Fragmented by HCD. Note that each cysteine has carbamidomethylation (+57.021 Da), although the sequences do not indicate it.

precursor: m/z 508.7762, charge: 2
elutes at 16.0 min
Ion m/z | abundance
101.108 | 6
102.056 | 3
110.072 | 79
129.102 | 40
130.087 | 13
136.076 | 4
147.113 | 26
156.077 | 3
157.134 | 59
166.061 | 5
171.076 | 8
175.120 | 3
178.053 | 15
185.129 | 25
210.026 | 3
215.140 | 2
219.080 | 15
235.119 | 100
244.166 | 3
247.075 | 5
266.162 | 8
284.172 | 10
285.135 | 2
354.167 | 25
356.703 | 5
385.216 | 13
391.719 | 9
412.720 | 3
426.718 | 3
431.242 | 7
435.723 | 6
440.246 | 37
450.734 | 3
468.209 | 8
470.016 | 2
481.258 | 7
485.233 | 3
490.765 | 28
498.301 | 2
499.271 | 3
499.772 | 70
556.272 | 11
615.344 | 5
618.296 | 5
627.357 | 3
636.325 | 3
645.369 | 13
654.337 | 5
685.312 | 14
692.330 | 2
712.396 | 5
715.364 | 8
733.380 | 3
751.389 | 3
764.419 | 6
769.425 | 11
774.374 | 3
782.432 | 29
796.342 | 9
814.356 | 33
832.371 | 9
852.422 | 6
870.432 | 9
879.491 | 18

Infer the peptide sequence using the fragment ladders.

Charge 2+ and m/z 508.7762 put the neutral mass of the precursor at 1015.538 Da.

y ions in order from the C-terminus, measured from water plus a proton (19.018):
y1 147.113: +128.095 = K
y2 284.172: +137.059 = H
y3 385.216: +101.044 = T
y4 498.301: +113.085 = L/I
y5 645.369: +147.068 = F
y6 782.432: +137.063 = H
y7 879.491: +97.059 = P
Subtract the last y ion from the whole peptide (MH+): 137.05 = H

b ladder from the N-terminus, baseline proton = 1.007:
b2 235.119: +234.112 = a gap that may be A + Y, or F + S, or H + P (this step gives no order)
b(n) 733.380: +498.261 = a gap (residues unknown)
b(n) 870.432: +137.052 = H
Step from the last b ion to MH+ less water: 128.10 = K

Match = HPHFLTHK, mass (calc.) = 1015.535 Da. The ladders do not distinguish L from I.

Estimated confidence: 0.99
Peak assignments: y1 at 147.113 | y2 at 284.172 | y3 at 385.216 | y4 at 498.301 | y5 at 645.369 | y6 at 782.432 | y6(2+) at 391.719 | y7 at 879.491 | y7(2+) at 440.246 | b2 at 235.119 | b6 at 733.380 | b7 at 870.432 | b7(2+) at 435.723 | y1-H2O at 129.102 | y1-NH3 at 130.087 | y2-H2O at 266.162 | y5-H2O at 627.357 | y6-H2O at 764.419 | y7-H2O(2+) at 431.242 | b3-H2O at 354.167 | b6-H2O at 715.364 | b7-H2O at 852.422 | b7-H2O(2+) at 426.718 | prec-H2O(2+) at 499.772 | int. LT at 215.140 | int. HF at 285.135 | Imm-K at 101.108 | Imm-H at 110.072